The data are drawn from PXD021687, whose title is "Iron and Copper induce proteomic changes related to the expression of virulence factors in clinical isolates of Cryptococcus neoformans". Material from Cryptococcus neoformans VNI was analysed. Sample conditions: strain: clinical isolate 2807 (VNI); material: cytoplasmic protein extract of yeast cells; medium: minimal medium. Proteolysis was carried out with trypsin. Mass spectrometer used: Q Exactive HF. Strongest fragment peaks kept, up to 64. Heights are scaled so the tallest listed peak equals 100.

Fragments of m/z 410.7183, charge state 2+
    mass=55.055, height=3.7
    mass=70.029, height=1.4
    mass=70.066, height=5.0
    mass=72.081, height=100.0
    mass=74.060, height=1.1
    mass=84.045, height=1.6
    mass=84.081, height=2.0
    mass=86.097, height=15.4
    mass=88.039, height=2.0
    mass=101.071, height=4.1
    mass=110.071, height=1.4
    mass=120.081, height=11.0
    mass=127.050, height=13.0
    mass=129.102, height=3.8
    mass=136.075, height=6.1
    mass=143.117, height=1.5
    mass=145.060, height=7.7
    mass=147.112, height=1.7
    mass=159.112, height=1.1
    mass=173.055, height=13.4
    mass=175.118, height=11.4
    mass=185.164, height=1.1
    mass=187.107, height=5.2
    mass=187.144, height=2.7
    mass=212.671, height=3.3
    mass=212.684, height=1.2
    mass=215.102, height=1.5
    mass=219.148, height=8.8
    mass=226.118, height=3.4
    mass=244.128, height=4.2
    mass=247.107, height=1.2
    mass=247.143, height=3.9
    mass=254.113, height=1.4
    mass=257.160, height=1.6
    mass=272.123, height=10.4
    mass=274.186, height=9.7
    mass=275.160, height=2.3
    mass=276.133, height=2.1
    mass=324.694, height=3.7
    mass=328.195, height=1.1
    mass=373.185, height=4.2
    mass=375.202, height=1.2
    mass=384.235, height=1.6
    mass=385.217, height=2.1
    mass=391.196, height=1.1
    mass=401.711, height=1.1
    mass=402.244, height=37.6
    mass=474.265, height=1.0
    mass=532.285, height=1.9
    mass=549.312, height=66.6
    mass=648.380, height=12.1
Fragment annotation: [(175.118, "y1 +R"), (274.186, "y2 +V"), (402.244, "y3 +Q"), (549.312, "y4 +F"), (275.160, "y4++"), (648.380, "y5 +V"), (324.694, "y5++"), (173.055, "b2 +GD"), (272.123, "b3 +V"), (257.160, "y2-NH3"), (384.235, "y3-H2O"), (385.217, "y3-NH3"), (532.285, "y4-NH3"), (254.113, "b3-H2O"), (145.060, "a2"), (244.128, "a3"), (401.711, "precursor-H2O++"), (187.107, "DV-CO internal"), (215.102, "DV internal"), (219.148, "VF-CO internal"), (247.143, "VF internal"), (276.133, "FQ internal"), (375.202, "VFQ internal"), (72.081, "imm. V"), (84.045, "imm. Q-NH3"), (88.039, "imm. D"), (101.071, "imm. Q"), (120.081, "imm. F")]
Proposed peptide: GDVFQVR (confidence 0.99)
Mass error: -2.3 ppm; Explained intensity: 81%; Bonds covered: 5 of 6; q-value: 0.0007; Protein match: Transitional endoplasmic reticulum ATPase (CNAG_04851, J9VXL1); Species: Cryptococcus neoformans; Measured neutral mass: 819.422 Da; Stretches of unproven order: G1-D2